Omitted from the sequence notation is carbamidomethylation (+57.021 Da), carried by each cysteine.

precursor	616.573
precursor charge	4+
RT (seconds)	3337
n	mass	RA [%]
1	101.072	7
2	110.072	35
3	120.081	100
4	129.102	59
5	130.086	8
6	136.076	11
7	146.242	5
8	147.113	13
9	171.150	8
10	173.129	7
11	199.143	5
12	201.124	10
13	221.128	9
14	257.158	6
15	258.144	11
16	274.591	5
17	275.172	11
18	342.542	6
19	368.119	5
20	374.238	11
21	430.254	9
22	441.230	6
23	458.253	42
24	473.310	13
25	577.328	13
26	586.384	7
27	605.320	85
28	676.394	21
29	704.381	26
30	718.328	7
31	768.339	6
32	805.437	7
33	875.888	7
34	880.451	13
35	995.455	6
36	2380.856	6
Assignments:
147.113	y1
275.172	y2
374.238	y3
473.310	y4
586.384	y5
880.451	y15²⁺
458.253	b4
605.320	b5
704.381	b6
805.437	b7
768.339	b13²⁺
129.102	y1-H2O
130.086	y1-NH3
258.144	y2-NH3
441.230	b4-NH3
430.254	a4
577.328	a5
676.394	a6
171.150	int. VV-CO
173.129	int. VT-CO
199.143	int. VV
201.124	int. VT
368.119	int. DDH
101.072	immonium Q
110.072	immonium H
120.081	immonium F
Ranking:
1. [Delta:H(2)C(2)]-RGFAFVTFDDHDTVDKIVVQK | 85%
2. other | 15%
Bond coverage: 10 of 20
Source protein: Heterogeneous nuclear ribonucleoprotein A3 (HNRNPA3, P51991)
Taxon: Homo sapiens
Neutral mass: 2462.263 Da
Stretches of unproven order: R1-A4, F8-T13, V14-K16

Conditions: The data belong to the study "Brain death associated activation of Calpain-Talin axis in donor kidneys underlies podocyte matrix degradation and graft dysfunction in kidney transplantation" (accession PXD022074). Biological source: Homo sapiens. The protease used was trypsin. Instrument used: Q Exactive HF.